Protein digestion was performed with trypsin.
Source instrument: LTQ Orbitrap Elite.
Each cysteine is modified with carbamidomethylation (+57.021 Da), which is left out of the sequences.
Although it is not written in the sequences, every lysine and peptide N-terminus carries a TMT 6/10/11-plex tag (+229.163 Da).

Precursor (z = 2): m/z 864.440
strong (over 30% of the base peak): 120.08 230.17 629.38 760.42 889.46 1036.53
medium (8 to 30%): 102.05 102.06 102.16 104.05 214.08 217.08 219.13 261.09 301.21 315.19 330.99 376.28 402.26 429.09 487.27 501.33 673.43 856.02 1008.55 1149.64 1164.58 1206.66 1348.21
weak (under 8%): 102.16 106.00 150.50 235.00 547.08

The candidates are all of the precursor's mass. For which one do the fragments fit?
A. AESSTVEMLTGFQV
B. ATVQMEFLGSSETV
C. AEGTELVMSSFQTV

Choice B, ATVQMEFLGSSETV.

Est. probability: 0.99
Peak annotations: immonium E 102.05; immonium M 104.05; immonium F 120.08; int SE 217.08; y2 219.13; cleaved tag 230.17; int ME 261.09; b1 301.21; b2 402.26; b3 501.33; b4 629.38; b5 760.42; b6 889.46; b7 1036.53